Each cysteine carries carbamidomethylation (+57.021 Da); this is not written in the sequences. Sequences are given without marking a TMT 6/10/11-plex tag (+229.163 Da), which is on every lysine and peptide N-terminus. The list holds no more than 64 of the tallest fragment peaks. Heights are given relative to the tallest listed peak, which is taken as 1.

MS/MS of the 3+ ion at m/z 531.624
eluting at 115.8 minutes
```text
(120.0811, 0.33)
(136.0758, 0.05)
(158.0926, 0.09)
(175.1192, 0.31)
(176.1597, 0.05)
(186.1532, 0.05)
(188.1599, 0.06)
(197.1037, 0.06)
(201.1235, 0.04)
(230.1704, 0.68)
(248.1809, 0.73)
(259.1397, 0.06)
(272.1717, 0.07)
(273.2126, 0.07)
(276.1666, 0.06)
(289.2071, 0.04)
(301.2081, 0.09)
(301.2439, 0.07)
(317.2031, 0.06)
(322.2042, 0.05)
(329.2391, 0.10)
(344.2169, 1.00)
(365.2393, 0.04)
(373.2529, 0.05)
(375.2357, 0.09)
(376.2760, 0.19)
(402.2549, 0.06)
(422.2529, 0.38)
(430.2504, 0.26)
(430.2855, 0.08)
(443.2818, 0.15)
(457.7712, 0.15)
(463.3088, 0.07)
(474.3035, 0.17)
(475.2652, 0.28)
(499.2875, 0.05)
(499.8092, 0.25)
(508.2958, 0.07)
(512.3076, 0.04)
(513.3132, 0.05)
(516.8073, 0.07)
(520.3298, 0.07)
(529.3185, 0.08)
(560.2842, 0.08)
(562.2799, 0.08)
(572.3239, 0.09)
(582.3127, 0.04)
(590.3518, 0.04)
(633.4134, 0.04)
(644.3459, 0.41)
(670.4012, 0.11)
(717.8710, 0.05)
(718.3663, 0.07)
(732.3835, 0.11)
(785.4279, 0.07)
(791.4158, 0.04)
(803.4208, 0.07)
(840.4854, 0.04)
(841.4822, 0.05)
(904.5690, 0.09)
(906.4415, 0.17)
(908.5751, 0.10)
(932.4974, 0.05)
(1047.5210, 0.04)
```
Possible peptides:
1. AEVDFDGRVVTR (0.99)
Molecular formula: C66[13C]4H114N19[15N]O22; Theoretical neutral mass: 1591.8521 Da; Matched intensity: 54%; Protein: Proton-coupled zinc antiporter SLC30A9, mitochondrial (SLC30A9, Q6PML9); Taxon: Homo sapiens; Observed mass: 1591.850 Da
Fragment matches: {"344.22": "y6 2+", "230.17": "tag ion", "644.35": "b4", "120.08": "F immonium", "175.12": "y1", "475.27": "y8 2+", "430.25": "b2", "474.30": "y4", "906.44": "b6", "670.40": "y6-NH3", "375.24": "y3", "301.21": "b1", "158.09": "y1-NH3", "529.32": "b3", "560.28": "b8 2+", "273.21": "a1", "785.43": "y7-NH3", "276.17": "y2", "259.14": "y2-NH3", "402.25": "a2", "932.50": "y8-NH3", "582.31": "y10 2+", "1047.52": "y9-NH3", "201.12": "internal-VT", "791.42": "b5"}

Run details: Species: Homo sapiens. Sample details: material: lung tissue; clinical group: never-smoker lung adenocarcinoma without EGFR or ALK alteration; extract: tryptic peptides, high-pH reversed-phase fraction, global proteome; fraction: 23. The protease here was trypsin. The fragmentation method was HCD, and the measurements were made on Q Exactive.